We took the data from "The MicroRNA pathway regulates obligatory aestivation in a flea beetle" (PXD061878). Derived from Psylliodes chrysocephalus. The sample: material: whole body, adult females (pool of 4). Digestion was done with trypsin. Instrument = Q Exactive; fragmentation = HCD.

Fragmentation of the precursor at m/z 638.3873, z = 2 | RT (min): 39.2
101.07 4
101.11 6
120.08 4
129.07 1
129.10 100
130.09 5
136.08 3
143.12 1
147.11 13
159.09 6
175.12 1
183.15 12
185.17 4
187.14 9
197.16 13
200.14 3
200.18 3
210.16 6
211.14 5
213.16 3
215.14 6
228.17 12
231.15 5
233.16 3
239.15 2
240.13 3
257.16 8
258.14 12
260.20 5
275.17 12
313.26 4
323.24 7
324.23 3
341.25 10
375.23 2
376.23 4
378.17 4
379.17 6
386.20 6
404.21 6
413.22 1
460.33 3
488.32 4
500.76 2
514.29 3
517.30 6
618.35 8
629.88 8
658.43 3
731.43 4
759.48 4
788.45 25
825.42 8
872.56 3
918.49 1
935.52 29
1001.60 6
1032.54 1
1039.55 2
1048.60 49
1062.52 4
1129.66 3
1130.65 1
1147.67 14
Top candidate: KVLFGLTLEQK (99%)
Chemical formula: C60H102N14O16
Theoretical neutral mass: 1274.7598 Da
Intensity explained: 81%
Backbone bonds with an ion: 10 of 10
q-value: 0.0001
From protein: Bifunctional purine biosynthesis protein ATIC (PSYICH_LOCUS1701, A0A9P0CFK2)
Protein positions: 381-391
Taxon: Psylliodes chrysocephalus
Order taken from the database: none
Fragment annotation: imm Q = 101.07, a1 = 101.11, imm F = 120.08, y1-H2O = 129.10, y1-NH3 = 130.09, y1 = 147.11, internal VL-CO = 185.17, internal LT-CO = 187.14, a2 = 200.18, b2-H2O = 210.16, b2-NH3 = 211.14, internal VL = 213.16, internal LT = 215.14, b2 = 228.17, y2-H2O = 257.16, y2-NH3 = 258.14, y2 = 275.17, a3 = 313.26, b3-H2O = 323.24, b3-NH3 = 324.23, b3 = 341.25, y3-H2O = 386.20, y3 = 404.21, a4 = 460.33, b4 = 488.32, y4 = 517.30, y5 = 618.35, precursor-NH3++ = 629.88, b6 = 658.43, y6 = 731.43, b7 = 759.48, y7 = 788.45, b8 = 872.56, y8-NH3 = 918.49, y8 = 935.52, b9 = 1001.60, y9 = 1048.60, b10 = 1129.66, y10-NH3 = 1130.65, y10 = 1147.67